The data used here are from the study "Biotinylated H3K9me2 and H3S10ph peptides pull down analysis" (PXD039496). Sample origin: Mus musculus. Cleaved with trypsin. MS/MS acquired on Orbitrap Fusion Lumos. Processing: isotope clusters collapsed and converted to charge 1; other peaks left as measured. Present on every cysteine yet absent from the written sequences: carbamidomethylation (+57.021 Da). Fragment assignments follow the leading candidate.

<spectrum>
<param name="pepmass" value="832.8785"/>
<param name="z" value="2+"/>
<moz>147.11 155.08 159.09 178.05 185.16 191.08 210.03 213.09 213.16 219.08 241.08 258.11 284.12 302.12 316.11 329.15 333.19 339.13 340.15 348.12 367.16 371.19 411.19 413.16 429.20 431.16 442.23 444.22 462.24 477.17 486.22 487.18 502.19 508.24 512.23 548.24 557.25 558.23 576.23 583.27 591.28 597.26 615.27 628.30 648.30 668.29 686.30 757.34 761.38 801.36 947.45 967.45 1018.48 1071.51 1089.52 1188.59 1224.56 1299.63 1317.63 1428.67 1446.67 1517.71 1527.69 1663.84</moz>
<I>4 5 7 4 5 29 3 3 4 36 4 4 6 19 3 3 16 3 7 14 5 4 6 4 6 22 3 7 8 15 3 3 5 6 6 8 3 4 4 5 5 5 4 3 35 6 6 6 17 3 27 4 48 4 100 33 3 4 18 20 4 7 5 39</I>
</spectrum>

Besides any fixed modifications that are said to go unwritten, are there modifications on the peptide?
Yes. Mods: oxidation on M1 and formylation on T3.

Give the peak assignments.
y1	147.11
y2	333.19
y3	462.24
y4	591.28
y5	648.30
y6	761.38
y8	947.45
y9	1018.48
y10	1089.52
y11	1188.59
y12	1317.63
y13	1446.67
y14	1517.71
b2	219.08
b3	348.12
b4	477.17
b5	576.23
y3-18	444.22
y10-18	1071.51
y12-18	1299.63
y13-18	1428.67
b2-64	155.08
b3-64	284.12
b5-18	558.23
b6-64	583.27
a2	191.08
a5	548.24
int AAD	258.11
int GEE	316.11
int AADA	329.15
int EVAA	371.19
int AT[+27.9949]EV	429.20
imm W	159.09

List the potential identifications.
#1 M[+15.9949]AT[+27.9949]EVAADALGEEWK (strong)

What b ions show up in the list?
b2, b3, b4 and b5.